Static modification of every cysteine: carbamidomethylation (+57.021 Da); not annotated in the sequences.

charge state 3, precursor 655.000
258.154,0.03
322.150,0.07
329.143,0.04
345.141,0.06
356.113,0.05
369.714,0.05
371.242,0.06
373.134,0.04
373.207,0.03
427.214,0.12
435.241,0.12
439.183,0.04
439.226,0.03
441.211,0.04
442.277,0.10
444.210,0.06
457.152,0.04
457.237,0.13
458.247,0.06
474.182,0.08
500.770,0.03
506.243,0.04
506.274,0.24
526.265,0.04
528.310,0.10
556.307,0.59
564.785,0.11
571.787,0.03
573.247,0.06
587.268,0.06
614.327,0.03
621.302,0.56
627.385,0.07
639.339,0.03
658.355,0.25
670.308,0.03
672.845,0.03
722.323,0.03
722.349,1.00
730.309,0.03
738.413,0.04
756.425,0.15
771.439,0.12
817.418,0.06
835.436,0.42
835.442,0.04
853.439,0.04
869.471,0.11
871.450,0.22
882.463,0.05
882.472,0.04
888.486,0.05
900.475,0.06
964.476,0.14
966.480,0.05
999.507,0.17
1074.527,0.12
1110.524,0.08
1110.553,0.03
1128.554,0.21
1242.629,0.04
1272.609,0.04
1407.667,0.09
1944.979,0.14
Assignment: KNDVVVTDQELTDAIM[Oxidation]R
Confidence: 99%
Theoretical neutral mass: 1961.9728 Da; Matched intensity: 79%; Bond coverage: 11 of 16; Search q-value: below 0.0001
Marked peaks:
y2+	322.150
y3+	435.241
y4+	506.274
y5+	621.302
y6+	722.349
y7+	835.436
y8+	964.476
y12+	1407.667
b4+	457.237
b5+	556.307
b7+	756.425
b8+	871.450
b9+	999.507
b10+	1128.554
b10++	564.785
y2-CH4SO+	258.154
y3-CH4SO+	371.242
y4-CH4SO+	442.277
y6-CH4SO+	658.355
y7-CH4SO+	771.439
y7-H2O+	817.418
y8-CH4SO+	900.475
y9-H2O+	1074.527
b4-H2O+	439.226
b7-H2O+	738.413
b7-H2O++	369.714
b8-H2O+	853.439
b10-H2O+	1110.553
a5+	528.310
int NDV	329.143
int TDQ	345.141
int DQE	373.134
int VTDQ	444.210
int TDQE	474.182

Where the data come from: Taxonomy: Caulobacter vibrioides NA1000. Sample conditions: strain: NA1000; material: whole cells. Digest: trypsin. The measurements were made on timsTOF Pro.